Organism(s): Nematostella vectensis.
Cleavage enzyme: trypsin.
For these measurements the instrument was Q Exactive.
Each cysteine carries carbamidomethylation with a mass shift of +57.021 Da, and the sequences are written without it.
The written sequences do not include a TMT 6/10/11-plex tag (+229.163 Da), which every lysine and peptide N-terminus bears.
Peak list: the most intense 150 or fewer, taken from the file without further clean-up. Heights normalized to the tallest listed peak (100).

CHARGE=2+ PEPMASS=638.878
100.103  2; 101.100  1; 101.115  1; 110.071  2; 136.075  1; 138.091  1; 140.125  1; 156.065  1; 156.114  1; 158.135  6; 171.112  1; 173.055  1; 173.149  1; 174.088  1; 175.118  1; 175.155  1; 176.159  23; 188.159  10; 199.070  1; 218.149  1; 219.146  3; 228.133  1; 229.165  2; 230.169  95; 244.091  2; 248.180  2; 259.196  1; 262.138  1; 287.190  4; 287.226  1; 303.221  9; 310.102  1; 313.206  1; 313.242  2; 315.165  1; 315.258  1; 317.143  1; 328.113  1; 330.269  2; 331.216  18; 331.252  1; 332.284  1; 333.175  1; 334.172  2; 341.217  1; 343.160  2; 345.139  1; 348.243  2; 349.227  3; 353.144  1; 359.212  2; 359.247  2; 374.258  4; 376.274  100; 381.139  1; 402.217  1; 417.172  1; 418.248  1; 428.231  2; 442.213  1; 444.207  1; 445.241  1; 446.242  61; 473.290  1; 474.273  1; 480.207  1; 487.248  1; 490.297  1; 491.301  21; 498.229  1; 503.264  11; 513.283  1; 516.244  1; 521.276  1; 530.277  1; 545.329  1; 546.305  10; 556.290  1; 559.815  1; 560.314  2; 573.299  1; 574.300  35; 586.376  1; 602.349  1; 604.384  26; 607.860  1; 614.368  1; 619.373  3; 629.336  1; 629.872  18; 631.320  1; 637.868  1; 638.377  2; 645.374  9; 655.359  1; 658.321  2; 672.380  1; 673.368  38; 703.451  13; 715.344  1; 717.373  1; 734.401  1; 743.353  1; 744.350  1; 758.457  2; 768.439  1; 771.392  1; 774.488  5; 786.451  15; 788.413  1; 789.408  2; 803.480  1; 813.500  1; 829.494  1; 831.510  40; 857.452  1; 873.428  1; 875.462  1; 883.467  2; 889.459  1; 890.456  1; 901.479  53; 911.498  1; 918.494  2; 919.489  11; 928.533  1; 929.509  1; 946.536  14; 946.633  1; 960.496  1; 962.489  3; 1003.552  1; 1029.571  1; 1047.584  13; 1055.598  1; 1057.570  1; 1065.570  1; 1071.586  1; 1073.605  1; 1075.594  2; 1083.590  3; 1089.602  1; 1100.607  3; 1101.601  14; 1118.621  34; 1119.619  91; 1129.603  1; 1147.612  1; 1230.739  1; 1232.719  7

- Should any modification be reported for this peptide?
  Negative.

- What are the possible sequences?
  TDGAVLDK, 0.99

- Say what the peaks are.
  171.112,int AV
173.055,int DG
228.133,int GAV
230.169,cleaved tag
244.091,int DGA
303.221,a1
331.216,b1
341.217,int GAVL
343.160,int DGAV
359.247,y1-NH3
376.274,y1
418.248,a2
428.231,b2-H2O
446.242,b2
473.290,y2-H2O
474.273,y2-NH3
491.301,y2
503.264,b3
546.305,a4
556.290,b4-H2O
574.300,b4
586.376,y3-H2O
604.384,y3
629.872,parent-H2O²⁺
645.374,a5
655.359,b5-H2O
673.368,b5
703.451,y4
758.457,a6
768.439,b6-H2O
774.488,y5
786.451,b6
813.500,y6-H2O
831.510,y6
883.467,b7-H2O
901.479,b7
928.533,y7-H2O
929.509,y7-NH3
946.536,y7